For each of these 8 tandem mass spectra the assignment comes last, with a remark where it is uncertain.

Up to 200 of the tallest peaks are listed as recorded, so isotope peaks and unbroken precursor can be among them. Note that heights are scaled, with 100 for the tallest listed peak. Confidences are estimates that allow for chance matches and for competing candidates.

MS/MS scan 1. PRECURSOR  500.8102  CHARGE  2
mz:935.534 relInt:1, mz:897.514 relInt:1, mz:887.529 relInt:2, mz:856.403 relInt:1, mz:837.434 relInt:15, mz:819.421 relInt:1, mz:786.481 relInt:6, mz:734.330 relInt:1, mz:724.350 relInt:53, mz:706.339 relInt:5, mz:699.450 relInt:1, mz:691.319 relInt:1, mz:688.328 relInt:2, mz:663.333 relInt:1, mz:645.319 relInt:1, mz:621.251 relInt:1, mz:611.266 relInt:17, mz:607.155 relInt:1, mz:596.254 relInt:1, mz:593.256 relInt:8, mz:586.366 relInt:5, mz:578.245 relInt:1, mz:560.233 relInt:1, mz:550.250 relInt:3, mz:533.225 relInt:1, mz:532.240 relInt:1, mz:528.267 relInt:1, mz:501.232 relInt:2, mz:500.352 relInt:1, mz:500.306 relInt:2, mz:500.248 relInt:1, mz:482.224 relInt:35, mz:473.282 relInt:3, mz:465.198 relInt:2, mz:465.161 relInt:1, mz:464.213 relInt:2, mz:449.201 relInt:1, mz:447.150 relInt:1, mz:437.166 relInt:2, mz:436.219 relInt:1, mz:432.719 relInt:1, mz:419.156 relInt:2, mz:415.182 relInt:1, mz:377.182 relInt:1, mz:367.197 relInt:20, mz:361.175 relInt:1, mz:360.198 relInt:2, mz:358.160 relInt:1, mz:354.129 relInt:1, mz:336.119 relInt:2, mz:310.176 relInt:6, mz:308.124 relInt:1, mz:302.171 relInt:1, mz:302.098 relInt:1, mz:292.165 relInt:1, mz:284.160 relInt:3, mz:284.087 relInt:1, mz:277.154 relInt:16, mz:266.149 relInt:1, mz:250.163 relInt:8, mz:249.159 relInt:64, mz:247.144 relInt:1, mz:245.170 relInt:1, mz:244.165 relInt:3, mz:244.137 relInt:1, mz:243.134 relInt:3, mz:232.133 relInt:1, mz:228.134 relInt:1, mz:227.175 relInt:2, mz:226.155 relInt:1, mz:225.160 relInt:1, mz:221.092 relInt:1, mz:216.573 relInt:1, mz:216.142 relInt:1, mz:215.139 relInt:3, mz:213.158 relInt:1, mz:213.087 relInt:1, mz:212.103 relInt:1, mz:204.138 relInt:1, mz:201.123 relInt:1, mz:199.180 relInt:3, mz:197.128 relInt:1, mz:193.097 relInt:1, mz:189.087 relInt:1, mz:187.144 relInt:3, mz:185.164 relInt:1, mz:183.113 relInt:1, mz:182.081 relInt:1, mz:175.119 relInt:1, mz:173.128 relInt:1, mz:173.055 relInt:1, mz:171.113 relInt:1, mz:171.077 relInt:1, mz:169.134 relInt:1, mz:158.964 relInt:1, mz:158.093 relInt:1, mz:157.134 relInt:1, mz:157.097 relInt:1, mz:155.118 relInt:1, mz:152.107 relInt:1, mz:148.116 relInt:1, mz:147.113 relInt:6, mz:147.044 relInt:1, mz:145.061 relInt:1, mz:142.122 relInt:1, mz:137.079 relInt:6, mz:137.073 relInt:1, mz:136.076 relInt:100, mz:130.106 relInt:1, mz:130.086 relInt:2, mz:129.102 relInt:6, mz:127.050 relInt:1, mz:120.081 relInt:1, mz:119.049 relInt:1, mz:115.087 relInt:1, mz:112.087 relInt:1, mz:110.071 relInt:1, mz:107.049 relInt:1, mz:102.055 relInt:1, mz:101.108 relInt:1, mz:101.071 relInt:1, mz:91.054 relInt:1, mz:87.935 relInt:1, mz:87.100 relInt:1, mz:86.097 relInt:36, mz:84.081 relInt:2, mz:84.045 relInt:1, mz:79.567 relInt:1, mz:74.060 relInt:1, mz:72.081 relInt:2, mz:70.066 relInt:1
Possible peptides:
* ITSILIANR | fairly confident, 90%
Calculated monoisotopic mass: 999.6077 Da
Precursor mass error: -1.8 ppm
Protein match: Acetyl-CoA/propionyl-CoA carboxylase, biotin carboxylation subunit (accC, A0A060HJZ9)
Fragment ions: 175.119 is y1, 360.198 is y3, 473.282 is y4, 586.366 is y5, 699.450 is y6, 786.481 is y7, 887.529 is y8, 215.139 is b2, 302.171 is b3, 158.093 is y1-NH3, 197.128 is b2-H2O, 284.160 is b3-H2O, 187.144 is a2, 74.060 is imm T, 86.097 is imm L/I, 112.087 is imm R-NH3, 87.100 is imm L/I isotope, 216.142 is b2 isotope

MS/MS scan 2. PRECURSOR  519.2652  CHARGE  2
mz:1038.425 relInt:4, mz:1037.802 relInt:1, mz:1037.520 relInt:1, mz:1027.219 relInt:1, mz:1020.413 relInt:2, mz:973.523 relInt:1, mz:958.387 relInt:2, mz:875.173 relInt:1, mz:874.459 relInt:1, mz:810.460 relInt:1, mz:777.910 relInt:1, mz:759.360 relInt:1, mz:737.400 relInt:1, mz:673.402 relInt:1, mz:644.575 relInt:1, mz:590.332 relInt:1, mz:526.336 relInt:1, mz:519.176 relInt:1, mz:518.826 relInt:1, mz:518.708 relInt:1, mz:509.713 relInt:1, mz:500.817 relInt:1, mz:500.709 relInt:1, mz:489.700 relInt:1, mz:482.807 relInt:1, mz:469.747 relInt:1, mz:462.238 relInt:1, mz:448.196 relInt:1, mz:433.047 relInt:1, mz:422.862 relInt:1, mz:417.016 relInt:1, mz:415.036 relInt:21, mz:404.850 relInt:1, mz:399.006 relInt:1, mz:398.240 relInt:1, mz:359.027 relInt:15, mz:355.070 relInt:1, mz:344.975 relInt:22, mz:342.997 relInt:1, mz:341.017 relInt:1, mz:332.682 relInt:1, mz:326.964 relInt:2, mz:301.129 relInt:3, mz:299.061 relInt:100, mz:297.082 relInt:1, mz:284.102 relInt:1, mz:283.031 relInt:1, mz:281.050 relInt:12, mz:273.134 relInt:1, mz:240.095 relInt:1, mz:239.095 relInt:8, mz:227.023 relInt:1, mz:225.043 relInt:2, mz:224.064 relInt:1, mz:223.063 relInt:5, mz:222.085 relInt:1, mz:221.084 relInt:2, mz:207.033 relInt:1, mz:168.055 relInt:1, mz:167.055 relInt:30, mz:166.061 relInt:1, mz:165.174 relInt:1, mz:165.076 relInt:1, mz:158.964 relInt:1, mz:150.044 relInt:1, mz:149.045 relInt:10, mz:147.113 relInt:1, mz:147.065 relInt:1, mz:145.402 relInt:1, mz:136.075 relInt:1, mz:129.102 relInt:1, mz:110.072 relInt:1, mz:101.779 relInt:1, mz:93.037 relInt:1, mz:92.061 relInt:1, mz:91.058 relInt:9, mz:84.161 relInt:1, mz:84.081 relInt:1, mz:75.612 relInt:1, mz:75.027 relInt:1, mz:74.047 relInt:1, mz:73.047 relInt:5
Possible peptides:
* YHFKPAM(+15.99)K | fairly confident, 90%
Calculated monoisotopic mass: 1036.5164 Da
Precursor mass error: -0.6 ppm
Protein match: A-type ATP synthase subunit A (atpA, A0A060HN08)
Fragment ions: 147.113 is y1, 462.238 is y4, 590.332 is y5, 737.400 is y6, 874.459 is y7, 301.129 is b2, 448.196 is b3, 129.102 is y1-H2O, 398.240 is y4-CH4SO, 526.336 is y5-CH4SO, 673.402 is y6-CH4SO, 810.460 is y7-CH4SO, 273.134 is a2, 1037.520 is precursor, 84.081 is imm K-NH3, 110.072 is imm H, 136.075 is imm Y

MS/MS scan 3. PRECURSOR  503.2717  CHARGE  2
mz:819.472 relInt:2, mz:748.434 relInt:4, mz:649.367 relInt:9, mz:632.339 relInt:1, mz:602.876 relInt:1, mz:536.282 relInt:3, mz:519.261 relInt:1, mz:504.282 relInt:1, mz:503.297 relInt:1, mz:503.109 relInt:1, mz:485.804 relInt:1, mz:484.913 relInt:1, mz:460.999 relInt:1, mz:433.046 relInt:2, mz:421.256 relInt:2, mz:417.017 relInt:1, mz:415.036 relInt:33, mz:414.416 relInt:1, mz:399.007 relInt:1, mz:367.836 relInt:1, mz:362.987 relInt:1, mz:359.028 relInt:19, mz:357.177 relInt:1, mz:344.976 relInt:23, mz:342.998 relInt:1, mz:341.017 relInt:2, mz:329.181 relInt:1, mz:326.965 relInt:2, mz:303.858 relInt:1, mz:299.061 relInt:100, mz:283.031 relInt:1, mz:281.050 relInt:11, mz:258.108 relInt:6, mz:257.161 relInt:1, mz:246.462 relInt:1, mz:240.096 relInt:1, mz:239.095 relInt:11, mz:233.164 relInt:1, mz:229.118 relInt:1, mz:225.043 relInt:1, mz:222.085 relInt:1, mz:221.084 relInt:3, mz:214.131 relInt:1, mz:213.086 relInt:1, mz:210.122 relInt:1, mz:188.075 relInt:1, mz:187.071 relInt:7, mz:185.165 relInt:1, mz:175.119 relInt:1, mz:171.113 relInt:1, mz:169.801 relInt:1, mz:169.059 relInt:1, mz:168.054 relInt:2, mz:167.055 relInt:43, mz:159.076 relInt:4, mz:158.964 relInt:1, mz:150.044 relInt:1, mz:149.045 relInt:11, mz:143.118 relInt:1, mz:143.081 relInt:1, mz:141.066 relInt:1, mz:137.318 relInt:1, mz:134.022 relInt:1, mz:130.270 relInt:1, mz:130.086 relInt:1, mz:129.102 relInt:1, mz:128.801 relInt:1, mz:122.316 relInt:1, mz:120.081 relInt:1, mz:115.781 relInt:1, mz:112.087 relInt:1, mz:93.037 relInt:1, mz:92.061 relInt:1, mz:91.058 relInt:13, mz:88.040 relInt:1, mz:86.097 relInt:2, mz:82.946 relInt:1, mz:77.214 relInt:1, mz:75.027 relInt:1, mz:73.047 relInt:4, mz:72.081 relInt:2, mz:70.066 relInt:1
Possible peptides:
* DAAVIDFVR | fairly confident, 90%
Calculated monoisotopic mass: 1004.5291 Da
Precursor mass error: -0.2 ppm
Protein match: PBP domain-containing protein (NVIE_024530, A0A060HUD8)
Fragment ions: 175.119 is y1, 421.256 is y3, 536.282 is y4, 649.367 is y5, 748.434 is y6, 819.472 is y7, 187.071 is b2, 258.108 is b3, 357.177 is b4, 257.161 is y2-NH3, 519.261 is y4-NH3, 632.339 is y5-NH3, 169.059 is b2-H2O, 88.040 is a1, 159.076 is a2, 329.181 is a4, 72.081 is imm V, 86.097 is imm L/I, 112.087 is imm R-NH3, 120.081 is imm F, 188.075 is b2 isotope

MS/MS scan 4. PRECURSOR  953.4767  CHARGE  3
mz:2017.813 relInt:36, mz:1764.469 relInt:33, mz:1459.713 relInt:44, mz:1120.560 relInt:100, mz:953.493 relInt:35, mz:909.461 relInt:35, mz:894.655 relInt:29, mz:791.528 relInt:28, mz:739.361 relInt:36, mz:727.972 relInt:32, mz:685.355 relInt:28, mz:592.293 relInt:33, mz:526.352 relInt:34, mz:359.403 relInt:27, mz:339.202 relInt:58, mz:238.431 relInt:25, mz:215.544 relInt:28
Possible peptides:
* SFGINPLQIPANM(+15.99)PQNPNVAFSEASAK | tentative, 60%
Fragment ions: 592.293 is y6, 739.361 is y7, 909.461 is y9, 1120.560 is y11, 1459.713 is y14, 339.202 is int. PLQ

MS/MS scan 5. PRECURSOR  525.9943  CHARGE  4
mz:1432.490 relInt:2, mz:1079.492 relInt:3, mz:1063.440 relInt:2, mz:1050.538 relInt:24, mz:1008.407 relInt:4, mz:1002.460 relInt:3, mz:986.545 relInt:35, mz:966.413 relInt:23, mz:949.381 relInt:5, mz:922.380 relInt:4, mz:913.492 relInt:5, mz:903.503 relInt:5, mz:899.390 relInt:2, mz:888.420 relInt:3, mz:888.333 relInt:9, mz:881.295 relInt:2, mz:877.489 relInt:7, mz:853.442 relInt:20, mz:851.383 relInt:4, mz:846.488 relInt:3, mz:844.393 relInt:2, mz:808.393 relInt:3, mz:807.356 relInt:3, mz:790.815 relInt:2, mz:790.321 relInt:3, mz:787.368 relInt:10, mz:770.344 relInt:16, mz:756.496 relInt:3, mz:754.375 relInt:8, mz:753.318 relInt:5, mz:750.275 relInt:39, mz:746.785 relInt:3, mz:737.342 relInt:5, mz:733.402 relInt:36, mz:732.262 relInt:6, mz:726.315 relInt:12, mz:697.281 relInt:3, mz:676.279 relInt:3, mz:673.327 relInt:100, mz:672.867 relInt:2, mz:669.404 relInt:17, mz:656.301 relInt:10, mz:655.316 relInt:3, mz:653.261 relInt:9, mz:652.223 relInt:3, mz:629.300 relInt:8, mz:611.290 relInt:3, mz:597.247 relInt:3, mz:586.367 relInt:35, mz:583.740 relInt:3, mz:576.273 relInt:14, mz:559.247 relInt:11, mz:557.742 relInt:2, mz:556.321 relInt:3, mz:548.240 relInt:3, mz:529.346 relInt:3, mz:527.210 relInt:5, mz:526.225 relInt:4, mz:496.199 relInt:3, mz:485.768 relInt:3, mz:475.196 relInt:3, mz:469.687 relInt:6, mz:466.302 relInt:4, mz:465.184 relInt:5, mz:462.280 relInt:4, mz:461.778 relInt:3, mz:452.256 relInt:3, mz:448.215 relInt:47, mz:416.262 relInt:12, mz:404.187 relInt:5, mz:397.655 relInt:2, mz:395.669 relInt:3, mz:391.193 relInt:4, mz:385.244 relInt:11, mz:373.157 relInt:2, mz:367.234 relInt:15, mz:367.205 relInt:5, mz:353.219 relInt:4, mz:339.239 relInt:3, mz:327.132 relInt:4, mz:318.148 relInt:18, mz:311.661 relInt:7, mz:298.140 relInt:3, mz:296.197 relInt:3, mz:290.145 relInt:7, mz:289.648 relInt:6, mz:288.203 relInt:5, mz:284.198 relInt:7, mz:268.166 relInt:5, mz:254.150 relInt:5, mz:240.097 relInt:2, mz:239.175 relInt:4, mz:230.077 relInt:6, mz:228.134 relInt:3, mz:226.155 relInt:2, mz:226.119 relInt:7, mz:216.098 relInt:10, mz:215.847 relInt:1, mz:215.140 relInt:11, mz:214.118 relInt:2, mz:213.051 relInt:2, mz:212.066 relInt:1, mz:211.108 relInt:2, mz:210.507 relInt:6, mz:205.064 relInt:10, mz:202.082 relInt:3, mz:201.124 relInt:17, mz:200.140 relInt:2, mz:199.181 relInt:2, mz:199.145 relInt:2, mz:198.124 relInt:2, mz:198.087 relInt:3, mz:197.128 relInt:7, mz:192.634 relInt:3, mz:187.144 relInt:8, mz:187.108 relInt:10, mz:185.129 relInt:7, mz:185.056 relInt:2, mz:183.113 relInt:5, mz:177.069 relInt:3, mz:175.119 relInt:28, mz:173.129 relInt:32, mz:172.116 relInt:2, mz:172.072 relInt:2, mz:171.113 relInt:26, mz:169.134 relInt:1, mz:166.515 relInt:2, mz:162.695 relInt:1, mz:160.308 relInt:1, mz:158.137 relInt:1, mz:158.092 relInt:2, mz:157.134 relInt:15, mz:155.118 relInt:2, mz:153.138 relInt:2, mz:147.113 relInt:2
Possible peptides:
* GGIEGYHHNNNSSSTTGGRR | tentative, 60%
Fragment ions: 175.119 is y1, 844.393 is y15^2+, 228.134 is b3, 851.383 is b8, 597.247 is b11^2+, 158.092 is y1-NH3, 559.247 is b6-H2O, 200.140 is a3

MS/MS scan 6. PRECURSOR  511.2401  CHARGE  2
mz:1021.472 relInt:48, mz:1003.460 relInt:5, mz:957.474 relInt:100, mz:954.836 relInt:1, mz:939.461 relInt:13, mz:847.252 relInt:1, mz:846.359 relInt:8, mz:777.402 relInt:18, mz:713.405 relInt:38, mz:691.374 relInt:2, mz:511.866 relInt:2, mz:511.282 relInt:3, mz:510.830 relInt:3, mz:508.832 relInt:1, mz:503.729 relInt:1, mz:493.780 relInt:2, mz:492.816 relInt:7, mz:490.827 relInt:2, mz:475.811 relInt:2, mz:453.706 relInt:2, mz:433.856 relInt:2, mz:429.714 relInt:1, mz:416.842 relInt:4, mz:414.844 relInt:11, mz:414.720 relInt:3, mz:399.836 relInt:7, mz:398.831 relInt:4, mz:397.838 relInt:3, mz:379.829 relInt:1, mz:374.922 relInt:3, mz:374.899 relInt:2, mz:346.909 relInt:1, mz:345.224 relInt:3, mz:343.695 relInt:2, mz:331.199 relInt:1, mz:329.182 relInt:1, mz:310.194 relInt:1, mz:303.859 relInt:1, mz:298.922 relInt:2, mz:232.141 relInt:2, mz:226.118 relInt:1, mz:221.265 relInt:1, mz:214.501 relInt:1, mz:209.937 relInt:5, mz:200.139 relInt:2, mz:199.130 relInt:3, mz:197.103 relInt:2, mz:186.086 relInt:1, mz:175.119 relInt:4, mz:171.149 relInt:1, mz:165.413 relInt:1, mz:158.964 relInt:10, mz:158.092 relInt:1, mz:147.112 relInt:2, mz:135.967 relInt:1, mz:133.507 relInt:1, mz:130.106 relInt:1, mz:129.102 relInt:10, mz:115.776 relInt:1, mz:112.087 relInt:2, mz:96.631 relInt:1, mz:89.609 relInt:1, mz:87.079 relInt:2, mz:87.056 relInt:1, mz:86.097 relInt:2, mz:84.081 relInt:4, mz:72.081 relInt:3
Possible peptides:
* EDM(+15.99)RELGR | fairly confident, 90%
Calculated monoisotopic mass: 1020.4658 Da
Precursor mass error: -0.2 ppm
Protein match: Putative CorA ion transporter (NVIE_000130, A0A060HFN9)
Fragment ions: 175.119 is y1, 232.141 is y2, 345.224 is y3, 777.402 is y6, 158.092 is y1-NH3, 713.405 is y6-CH4SO, 1021.472 is precursor, 86.097 is imm L/I, 112.087 is imm R-NH3

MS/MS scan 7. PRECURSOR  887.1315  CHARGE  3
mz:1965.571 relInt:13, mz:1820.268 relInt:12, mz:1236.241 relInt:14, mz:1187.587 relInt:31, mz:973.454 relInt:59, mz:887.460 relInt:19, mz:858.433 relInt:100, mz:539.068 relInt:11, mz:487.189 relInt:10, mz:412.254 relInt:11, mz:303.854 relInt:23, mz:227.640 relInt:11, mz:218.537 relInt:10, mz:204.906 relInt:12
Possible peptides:
* IAINLGSSSTVGATSITLDPATIADDR | tentative, 60%
Fragment ions: 858.433 is y8, 973.454 is y9, 1187.587 is y11, 412.254 is b4

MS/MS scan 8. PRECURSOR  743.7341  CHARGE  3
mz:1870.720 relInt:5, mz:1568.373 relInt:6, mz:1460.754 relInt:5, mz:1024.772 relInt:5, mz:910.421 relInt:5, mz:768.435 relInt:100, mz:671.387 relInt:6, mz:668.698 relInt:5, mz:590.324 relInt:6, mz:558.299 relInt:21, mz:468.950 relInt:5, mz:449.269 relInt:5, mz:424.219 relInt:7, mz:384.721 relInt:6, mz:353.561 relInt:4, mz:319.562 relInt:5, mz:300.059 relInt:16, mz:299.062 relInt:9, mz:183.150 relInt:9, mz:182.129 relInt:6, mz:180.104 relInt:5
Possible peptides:
* RGDINVLLVGDPGTAKSEM(+15.99)LK | tentative, 60%
Fragment ions: 768.435 is b7, 384.721 is b7^2+

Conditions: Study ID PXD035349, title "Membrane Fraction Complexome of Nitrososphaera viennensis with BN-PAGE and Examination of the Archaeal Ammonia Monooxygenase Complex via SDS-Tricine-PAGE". The sample is from Nitrososphaera viennensis EN76. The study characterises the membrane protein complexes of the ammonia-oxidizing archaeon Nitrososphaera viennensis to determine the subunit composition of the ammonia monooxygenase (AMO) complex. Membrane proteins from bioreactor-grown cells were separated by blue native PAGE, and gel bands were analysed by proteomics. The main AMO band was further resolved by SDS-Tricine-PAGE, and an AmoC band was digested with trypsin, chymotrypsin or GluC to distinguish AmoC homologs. The peptides come from proteins digested with trypsin. Data acquired on Q Exactive HF. Fragment m/z values are singly charged equivalents where a charge could be assigned, and as recorded otherwise.